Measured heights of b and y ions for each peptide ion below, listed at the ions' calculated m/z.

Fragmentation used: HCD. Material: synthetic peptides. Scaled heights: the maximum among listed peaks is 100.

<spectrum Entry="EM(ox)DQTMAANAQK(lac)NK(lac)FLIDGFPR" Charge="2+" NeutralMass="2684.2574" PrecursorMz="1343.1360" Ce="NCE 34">
<mz>175.119 272.172 277.085 476.262 591.289 704.373 817.457 964.525 1164.641 1278.684 1478.800 1606.859 1677.896 1791.939 1862.976 1934.013</mz>
<ab>12 27 4 100 32 14 19 23 8 18 16 9 9 19 17 9</ab>
<label>"y1" "y2" "b2" "y4" "y5" "y6" "y7" "y8" "y9" "y10" "y11" "y12" "y13" "y14" "y15" "y16"</label>
</spectrum>

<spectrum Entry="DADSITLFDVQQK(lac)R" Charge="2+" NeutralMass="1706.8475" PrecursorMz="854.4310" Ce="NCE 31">
<mz>175.119 187.071 302.098 375.235 389.130 496.762 502.214 503.294 603.262 603.828 631.352 716.346 730.421 767.375 796.918 845.448 863.415 978.441 992.516 1077.510 1105.600 1205.568 1206.648 1319.732 1406.764 1521.791 1533.743</mz>
<ab>28 50 38 19 50 1 9 25 11 1 33 2 43 1 1 60 5 1 94 1 45 1 100 9 5 1 1</ab>
<label>"y1" "b2" "b3" "y2" "b4" "y7++" "b5" "y3" "b6" "y9++" "y4" "b7" "y5" "b13++" "y13++" "y6" "b8" "b9" "y7" "b10" "y8" "b11" "y9" "y10" "y11" "y12" "b13"</label>
</spectrum>

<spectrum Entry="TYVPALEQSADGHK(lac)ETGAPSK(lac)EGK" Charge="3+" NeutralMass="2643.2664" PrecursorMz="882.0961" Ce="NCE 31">
<mz>147.113 204.134 265.118 333.177 364.187 461.239 532.277 533.293 620.325 638.325 645.361 685.323 717.378 785.381 792.879 828.397 845.436 871.913 935.943 946.484 989.494 1000.464 1057.006 1060.531 1075.527 1092.524 1141.051 1190.585 1275.643 1412.702 1469.723 1584.750 1655.787 1870.878</mz>
<ab>4 9 100 10 14 1 1 5 2 4 1 2 35 2 2 1 8 4 7 8 1 12 14 1 7 14 49 10 5 2 3 1 2 1</ab>
<label>"y1" "y2" "b2" "y3" "b3" "b4" "b5" "y4" "y5" "y11++" "b6" "b13++" "y6" "b14++" "y14++" "y15++" "y8" "y16++" "y17++" "y9" "b9" "y18++" "y19++" "b10" "y10" "y20++" "y21++" "y22++" "y11" "y12" "y13" "y14" "y15" "y17"</label>
</spectrum>

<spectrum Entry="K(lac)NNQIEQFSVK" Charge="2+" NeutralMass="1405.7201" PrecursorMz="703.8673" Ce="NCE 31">
<mz>147.113 246.181 315.166 333.213 400.201 429.209 480.282 546.788 557.268 581.280 608.340 670.352 737.383 799.394 850.467 927.453 978.525 1092.568 1161.553 1206.611</mz>
<ab>89 23 100 53 8 46 42 1 36 7 34 10 78 2 67 12 10 61 2 27</ab>
<label>"y1" "y2" "b2" "y3" "b6++" "b3" "y4" "y9++" "b4" "b9++" "y5" "b5" "y6" "b6" "y7" "b7" "y8" "y9" "b9" "y10"</label>
</spectrum>

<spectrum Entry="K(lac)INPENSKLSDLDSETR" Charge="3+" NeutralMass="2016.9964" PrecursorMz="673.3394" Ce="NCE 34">
<mz>175.119 276.167 314.207 405.209 492.241 607.268 654.346 720.352 835.379 922.411 983.516 1035.495</mz>
<ab>50 17 8 6 46 61 11 39 35 100 30 53</ab>
<label>"y1" "y2" "b2" "y3" "y4" "y5" "b5" "y6" "y7" "y8" "b8" "y9"</label>
</spectrum>

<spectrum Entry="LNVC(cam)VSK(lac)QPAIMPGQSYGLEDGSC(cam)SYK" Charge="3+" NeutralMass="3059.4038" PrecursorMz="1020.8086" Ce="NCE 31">
<mz>147.113 199.108 228.134 310.176 327.203 397.208 549.784 557.239 558.237 641.845 673.334 683.285 701.292 775.825 824.351 873.450 891.948 1001.508 1058.446 1094.488 1098.561 1115.467 1413.723 1510.776</mz>
<ab>48 2 100 34 65 54 3 1 1 3 2 5 29 9 2 12 3 1 5 5 10 39 3 2</ab>
<label>"y1" "y3++" "b2" "y2" "b3" "y3" "b9++" "y4" "y10++" "b11++" "b6" "y12++" "y6" "y14++" "y15++" "b7" "b16++" "b8" "y9" "y20++" "b9" "y10" "b12" "b13"</label>
</spectrum>

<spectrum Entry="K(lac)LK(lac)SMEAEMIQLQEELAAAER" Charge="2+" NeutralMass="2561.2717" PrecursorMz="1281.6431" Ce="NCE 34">
<mz>175.119 304.162 314.207 375.199 446.236 514.324 517.273 601.356 630.357 759.400 861.439 888.442 932.476 1016.501 1061.518 1129.585 1192.559 1257.643 1370.727 1501.768 1630.811 1701.848 1830.890 1961.931</mz>
<ab>31 11 45 22 29 100 33 12 30 34 8 28 5 48 11 57 4 88 63 55 40 43 26 10</ab>
<label>"y1" "y2" "b2" "y3" "y4" "b3" "y5" "b4" "y6" "y7" "b6" "y8" "b7" "y9" "b8" "y10" "b9" "y11" "y12" "y13" "y14" "y15" "y16" "y17"</label>
</spectrum>

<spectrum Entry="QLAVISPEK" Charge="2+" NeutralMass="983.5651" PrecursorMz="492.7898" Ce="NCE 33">
<mz>147.113 242.150 276.155 287.166 313.187 336.700 373.208 412.255 460.240 573.324 612.372 672.393 743.430 838.467</mz>
<ab>24 15 9 1 10 1 100 2 78 64 2 30 77 1</ab>
<label>"y1" "b2" "y2" "y5++" "b3" "y6++" "y3" "b4" "y4" "y5" "b6" "y6" "y7" "b8"</label>
</spectrum>

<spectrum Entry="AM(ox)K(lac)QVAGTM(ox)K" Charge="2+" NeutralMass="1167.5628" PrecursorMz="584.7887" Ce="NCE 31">
<mz>147.113 219.080 294.148 359.184 387.694 395.196 419.196 452.217 475.752 523.254 547.254 549.270 622.323 646.323 717.360 750.381 774.381 875.429 950.498 1097.533</mz>
<ab>22 71 36 1 1 18 52 61 29 100 25 24 66 15 7 53 1 1 87 2</ab>
<label>"y1" "b2" "y2" "b6++" "b7++" "y3" "b3" "y4" "y8++" "y5" "b4" "y9++" "y6" "b5" "b6" "y7" "b7" "b8" "y8" "y9"</label>
</spectrum>